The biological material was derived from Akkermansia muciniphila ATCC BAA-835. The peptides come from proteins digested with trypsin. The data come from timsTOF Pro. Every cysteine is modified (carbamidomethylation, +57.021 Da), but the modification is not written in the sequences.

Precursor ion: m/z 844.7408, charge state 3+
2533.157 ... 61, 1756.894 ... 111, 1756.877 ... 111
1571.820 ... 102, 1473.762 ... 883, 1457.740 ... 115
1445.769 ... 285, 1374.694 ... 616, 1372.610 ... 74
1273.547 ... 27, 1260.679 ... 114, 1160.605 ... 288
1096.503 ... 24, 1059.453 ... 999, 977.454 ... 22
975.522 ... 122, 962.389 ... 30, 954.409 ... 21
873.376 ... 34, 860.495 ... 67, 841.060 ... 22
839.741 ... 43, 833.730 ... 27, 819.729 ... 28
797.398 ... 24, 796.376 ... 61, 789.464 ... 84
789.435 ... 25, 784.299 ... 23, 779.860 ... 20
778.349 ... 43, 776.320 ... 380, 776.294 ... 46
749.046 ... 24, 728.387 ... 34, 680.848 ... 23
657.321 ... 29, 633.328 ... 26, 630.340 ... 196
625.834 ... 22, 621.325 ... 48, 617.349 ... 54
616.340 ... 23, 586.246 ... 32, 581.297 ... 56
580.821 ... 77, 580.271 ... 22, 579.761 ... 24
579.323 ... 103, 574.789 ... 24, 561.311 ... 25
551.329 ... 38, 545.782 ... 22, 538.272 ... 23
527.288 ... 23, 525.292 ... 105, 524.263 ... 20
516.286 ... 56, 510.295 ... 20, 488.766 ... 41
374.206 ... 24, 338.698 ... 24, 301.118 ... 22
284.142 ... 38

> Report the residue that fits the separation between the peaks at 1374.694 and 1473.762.
The distance between the peaks is 99.068, which fits the residue mass of valine (V), 99.068.

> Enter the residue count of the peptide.
Number of residues: 23.

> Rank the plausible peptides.
LHTVGAPLADGQVDVPWPCNEEK [0.99]

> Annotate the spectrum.
1059.453 → y(8)+
1473.762 → b(15)+
1374.694 → b(14)+
776.320 → y(6)+
1160.605 → b(12)+
1445.769 → a(15)+
630.340 → b(13)++
975.522 → b(10)+
1756.894 → b(17)+
579.323 → b(6)+
789.464 → b(8)+
1372.610 → y(11)+
860.495 → b(9)+
551.329 → a(6)+
728.387 → b(15)-H2O++
1273.547 → y(10)+
561.311 → b(6)-H2O+
579.761 → y(9)++
977.454 → y(17)++

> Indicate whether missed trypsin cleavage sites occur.
No.

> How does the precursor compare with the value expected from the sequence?
The mass error is -4.3 ppm, as the calculated m/z is 844.7444.

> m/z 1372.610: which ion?
m/z 1372.610 is labelled y(11)+, which refers to the last 11 residues (VDVPWPCNEEK), charge 1+.